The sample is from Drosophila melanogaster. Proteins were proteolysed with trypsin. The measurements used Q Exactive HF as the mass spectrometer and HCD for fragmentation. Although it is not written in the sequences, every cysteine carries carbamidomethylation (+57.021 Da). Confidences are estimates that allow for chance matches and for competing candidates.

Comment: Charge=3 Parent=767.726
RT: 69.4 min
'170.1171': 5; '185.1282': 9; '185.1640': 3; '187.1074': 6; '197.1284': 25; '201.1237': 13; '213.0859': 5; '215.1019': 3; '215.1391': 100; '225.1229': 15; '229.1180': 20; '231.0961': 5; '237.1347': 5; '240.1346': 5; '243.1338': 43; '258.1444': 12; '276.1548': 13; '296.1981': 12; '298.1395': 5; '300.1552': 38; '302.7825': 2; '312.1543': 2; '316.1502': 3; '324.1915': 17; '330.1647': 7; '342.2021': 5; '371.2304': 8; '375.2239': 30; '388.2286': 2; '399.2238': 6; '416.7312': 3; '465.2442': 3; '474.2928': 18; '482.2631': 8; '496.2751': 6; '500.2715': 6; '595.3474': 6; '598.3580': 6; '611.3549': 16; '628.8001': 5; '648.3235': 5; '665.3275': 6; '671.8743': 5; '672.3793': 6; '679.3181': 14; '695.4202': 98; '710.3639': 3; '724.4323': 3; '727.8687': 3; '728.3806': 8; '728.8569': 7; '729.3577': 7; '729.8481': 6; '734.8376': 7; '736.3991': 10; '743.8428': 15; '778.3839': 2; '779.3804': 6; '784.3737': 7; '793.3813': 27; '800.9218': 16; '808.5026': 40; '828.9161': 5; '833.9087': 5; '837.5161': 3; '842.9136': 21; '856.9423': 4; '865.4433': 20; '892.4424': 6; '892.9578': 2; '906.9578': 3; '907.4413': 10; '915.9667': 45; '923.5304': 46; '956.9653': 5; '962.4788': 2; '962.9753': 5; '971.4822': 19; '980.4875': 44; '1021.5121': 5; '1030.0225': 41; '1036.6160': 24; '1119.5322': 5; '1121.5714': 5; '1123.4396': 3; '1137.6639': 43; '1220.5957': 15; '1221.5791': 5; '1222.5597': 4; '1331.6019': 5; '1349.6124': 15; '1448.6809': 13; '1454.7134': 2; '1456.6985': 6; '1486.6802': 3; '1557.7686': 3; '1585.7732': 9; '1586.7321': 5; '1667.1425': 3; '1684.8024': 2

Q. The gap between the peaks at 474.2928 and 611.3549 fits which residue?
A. A difference of 137.0621 is observed; it matches histidine (H), residue mass 137.0589.

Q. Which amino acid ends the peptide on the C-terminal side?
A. Lysine, written K.

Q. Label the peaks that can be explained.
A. 276.1548 is y2, 375.2239 is y3, 474.2928 is y4, 611.3549 is y5, 724.4323 is y6, 837.5161 is y7, 671.8743 is y11^2+, 736.3991 is y12^2+, 800.9218 is y13^2+, 865.4433 is y14^2+, 915.9667 is y15^2+, 980.4875 is y16^2+, 1030.0225 is y17^2+, 243.1338 is b2, 342.2021 is b3, 1349.6124 is b11, 258.1444 is y2-H2O, 906.9578 is y15-H2O^2+, 971.4822 is y16-H2O^2+, 1021.5121 is y17-NH3^2+, 225.1229 is b2-H2O, 324.1915 is b3-H2O, 1331.6019 is b11-H2O, 215.1391 is a2, 201.1237 is int VE-CO, 213.0859 is int ET-H2O, 229.1180 is int VE, 231.0961 is int ET, 237.1347 is int HV, 312.1543 is int VET-H2O, 330.1647 is int VET, 465.2442 is int HVVE, 672.3793 is y11^2+ M+1

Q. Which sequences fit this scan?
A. ELVETEEEFSRDLLHVVEK
Estimated probability: 99%
Alternatives: none
Another precursor seems to contribute: ALDVTIDLPPLGGVR (2+), giving 185.1282 is b2, 300.1552 is b3, 388.2286 is y4, 399.2238 is b4, 500.2715 is b5, 695.4202 is y7, 728.3806 is b7, 808.5026 is y8, 923.5304 is y9, 1036.6160 is y10, 1137.6639 is y11